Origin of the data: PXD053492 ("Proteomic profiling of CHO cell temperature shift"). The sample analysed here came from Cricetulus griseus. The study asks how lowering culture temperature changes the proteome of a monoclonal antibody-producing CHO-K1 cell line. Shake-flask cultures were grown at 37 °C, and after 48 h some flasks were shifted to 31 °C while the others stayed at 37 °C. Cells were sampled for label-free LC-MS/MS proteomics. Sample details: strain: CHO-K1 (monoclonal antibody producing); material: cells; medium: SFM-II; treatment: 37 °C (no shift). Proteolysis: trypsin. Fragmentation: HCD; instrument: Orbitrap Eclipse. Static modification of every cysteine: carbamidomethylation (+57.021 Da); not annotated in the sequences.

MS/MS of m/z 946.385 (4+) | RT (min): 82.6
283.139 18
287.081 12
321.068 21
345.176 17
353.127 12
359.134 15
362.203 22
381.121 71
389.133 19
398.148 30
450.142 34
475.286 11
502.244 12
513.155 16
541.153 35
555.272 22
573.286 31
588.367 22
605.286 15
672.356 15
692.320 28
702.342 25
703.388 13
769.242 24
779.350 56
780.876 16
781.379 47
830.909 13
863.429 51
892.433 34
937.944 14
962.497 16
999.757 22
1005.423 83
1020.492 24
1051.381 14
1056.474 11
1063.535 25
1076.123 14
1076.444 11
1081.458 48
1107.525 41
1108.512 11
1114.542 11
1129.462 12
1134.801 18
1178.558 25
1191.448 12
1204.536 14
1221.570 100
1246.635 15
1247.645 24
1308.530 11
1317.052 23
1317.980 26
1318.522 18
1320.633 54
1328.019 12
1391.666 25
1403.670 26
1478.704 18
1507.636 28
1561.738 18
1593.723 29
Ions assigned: 362.20 -> y3, 475.29 -> y4, 588.37 -> y5, 703.39 -> y6, 863.43 -> y7, 962.50 -> y8, 1063.54 -> y9, 1178.56 -> y10, 1403.67 -> y12, 702.34 -> y12++, 1317.05 -> y21++, 1507.64 -> y25++, 1005.42 -> y25+++, 1081.46 -> y27+++, 1134.80 -> y28+++, 381.12 -> b3, 541.15 -> b4, 769.24 -> b6, 1051.38 -> b9, 345.18 -> y3-NH3, 1308.53 -> y21-NH3++, 353.13 -> a3, 513.16 -> a4, 283.14 -> internal PNA, 389.13 -> internal CPM
Proposed peptides:
1) YGCCPMPNAVCCSDHLHCCPQDTVCDLIQSK (90%)
Elemental formula: C151H236N46O52S8
Theoretical neutral mass: 3781.5002 Da
Bond coverage: 14 of 30
Source protein: Progranulin (Grn, A0A8C2QF35)
Position in protein: 241-271
Protein's organism: Cricetulus griseus
Neutral mass: 3781.511 Da
Apparently also in the isolation window: SLVDSAVNSQLSSSDLDR (2+), giving 573.29 -> b6, 605.29 -> y5, 672.36 -> b7, 692.32 -> y6, 779.35 -> y7, 892.43 -> y8, 1020.49 -> y9, 1107.53 -> y10, 1221.57 -> y11, 1320.63 -> y12, 1391.67 -> y13, 1478.70 -> y14, 1593.72 -> y15